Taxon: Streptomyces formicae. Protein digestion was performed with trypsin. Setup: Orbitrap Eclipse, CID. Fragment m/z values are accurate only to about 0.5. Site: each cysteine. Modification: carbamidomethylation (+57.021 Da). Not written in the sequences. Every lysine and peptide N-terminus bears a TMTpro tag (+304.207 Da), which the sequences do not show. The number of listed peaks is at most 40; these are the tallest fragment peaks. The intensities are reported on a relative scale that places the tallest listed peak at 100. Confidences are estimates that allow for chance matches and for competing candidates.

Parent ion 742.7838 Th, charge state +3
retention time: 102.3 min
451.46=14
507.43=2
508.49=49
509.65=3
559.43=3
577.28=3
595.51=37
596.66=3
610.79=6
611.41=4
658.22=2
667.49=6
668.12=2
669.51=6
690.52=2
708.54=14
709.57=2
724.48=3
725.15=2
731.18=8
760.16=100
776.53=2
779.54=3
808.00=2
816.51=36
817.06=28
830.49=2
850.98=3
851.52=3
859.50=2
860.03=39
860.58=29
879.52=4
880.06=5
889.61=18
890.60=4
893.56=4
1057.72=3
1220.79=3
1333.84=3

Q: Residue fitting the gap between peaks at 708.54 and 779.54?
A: The residue mass of alanine (A) is 71.04, which matches the gap of 71.00.

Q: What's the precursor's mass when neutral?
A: Take the m/z, subtract 1.00728, multiply what remains by 3, and you get 2225.330 Da.

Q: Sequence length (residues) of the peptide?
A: 16 residues long.

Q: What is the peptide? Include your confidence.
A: TLVGTLPAYLNALSGK, probability 99%

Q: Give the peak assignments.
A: {"451.46": "y1", "508.49": "y2", "509.65": "y2 iso1", "595.51": "y3", "596.66": "y3 iso1", "667.49": "b10^2", "669.51": "y10^2", "690.52": "y4-H2O", "708.54": "y4", "709.57": "y4 iso1", "724.48": "b11^2", "760.16": "b12^2", "779.54": "y5", "816.51": "b13^2", "860.03": "b14^2", "889.61": "b6", "890.60": "b6 iso1", "893.56": "y6", "1057.72": "b8", "1220.79": "b9", "1333.84": "b10"}